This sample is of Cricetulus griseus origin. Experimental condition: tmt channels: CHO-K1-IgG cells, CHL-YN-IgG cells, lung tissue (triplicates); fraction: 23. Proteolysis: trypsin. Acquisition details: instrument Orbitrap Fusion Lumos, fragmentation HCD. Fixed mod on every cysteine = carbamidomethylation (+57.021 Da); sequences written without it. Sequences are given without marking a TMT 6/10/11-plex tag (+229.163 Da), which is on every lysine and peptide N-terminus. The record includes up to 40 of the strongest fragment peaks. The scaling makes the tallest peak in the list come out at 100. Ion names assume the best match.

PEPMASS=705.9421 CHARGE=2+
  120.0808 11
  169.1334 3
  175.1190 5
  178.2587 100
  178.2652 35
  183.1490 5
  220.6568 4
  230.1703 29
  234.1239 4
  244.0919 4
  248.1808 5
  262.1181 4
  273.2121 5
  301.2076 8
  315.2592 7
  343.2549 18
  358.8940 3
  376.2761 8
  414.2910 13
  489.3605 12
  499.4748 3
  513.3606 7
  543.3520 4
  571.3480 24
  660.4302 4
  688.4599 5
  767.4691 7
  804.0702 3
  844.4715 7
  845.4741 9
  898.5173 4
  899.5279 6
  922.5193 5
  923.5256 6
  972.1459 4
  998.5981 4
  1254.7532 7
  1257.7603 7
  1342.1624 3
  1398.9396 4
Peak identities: y1 = 376.28 | y2 = 489.36 | y5 = 898.52 | b1 = 301.21 | b2 = 414.29 | b3 = 513.36 | b4 = 660.43 | b6 = 922.52 | a1 = 273.21 | imm. F = 120.08 | whole tag = 230.17
Peptide: ALVFFDLK [0.98]
Molecular formula: C64[13C]8H113N11[15N]2O15
Monoisotopic mass: 1409.8688 Da
Bond coverage: 6 of 7
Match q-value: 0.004
Neutral mass: 1409.870 Da